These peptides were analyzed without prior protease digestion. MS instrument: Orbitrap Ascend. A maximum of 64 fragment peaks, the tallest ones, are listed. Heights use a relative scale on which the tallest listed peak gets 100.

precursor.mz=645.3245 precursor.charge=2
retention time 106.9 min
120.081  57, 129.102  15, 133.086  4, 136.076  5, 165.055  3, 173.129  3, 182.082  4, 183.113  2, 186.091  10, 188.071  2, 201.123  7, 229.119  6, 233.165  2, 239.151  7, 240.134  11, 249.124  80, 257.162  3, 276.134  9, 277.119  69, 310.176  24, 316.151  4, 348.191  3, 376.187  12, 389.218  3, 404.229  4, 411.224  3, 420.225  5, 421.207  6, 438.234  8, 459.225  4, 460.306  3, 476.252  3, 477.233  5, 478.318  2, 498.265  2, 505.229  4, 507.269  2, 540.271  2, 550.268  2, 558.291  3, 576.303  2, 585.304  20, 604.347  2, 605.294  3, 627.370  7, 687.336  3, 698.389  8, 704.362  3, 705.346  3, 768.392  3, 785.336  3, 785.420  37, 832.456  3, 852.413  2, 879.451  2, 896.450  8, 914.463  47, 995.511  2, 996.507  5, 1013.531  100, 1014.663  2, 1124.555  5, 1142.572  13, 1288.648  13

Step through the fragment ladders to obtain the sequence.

For the precursor at m/z 645.3245 in charge state 2+, the neutral mass is 1288.634 Da.

y-ion series, C-terminus onward, starting at 19.018 (water plus a proton):
y1 182.082: +163.064 = Y
y2 310.176: +128.094 = K
y3 438.234: +128.058 = Q
y4 585.304: +147.070 = F
y5 698.389: +113.085 = L/I
y6 785.420: +87.031 = S
y7 914.463: +129.043 = E
y8 1013.531: +99.068 = V
y9 1142.572: +129.041 = E
Last y -> MH+ (whole peptide): 147.07 = F

b series, read from the N-terminus, starting from a proton (1.007):
b2 277.119: +276.112 = possibly E + F (order not shown)
b3 376.187: +99.068 = V
b4 505.229: +129.042 = E
b6 705.346: +200.117 = possibly L/I + S, or T + V (order not shown)
b7 852.413: +147.067 = F
The gap from the last b ion to the whole peptide (MH+, less water) is 419.22, which corresponds to an unassigned stretch

The peptide matched here is FEVESLFQKY; its mass is calculated as 1288.634 Da. These steps cannot tell L from I.

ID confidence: 0.99
Assigned peaks:
120.081: imm. F
136.076: imm. Y
173.129: int(SL-CO)
182.082: y(1)+
183.113: int(SL-H2O)
201.123: int(SL)
229.119: int(EV)
249.124: a(2)+
257.162: int(QK)
276.134: int(FQ)
277.119: b(2)+
310.176: y(2)+
316.151: int(VES)
348.191: a(3)+
376.187: b(3)+
389.218: int(LFQ)
404.229: int(FQK)
420.225: y(3)-H2O+
421.207: y(3)-NH3+
438.234: y(3)+
476.252: int(SLFQ)
477.233: a(4)+
498.265: y(8)-H2O++
505.229: b(4)+
507.269: y(8)++
585.304: y(4)+
687.336: b(6)-H2O+
698.389: y(5)+
705.346: b(6)+
768.392: y(6)-NH3+
785.420: y(6)+
852.413: b(7)+
896.450: y(7)-H2O+
914.463: y(7)+
995.511: y(8)-H2O+
996.507: y(8)-NH3+
1013.531: y(8)+
1124.555: y(9)-H2O+
1142.572: y(9)+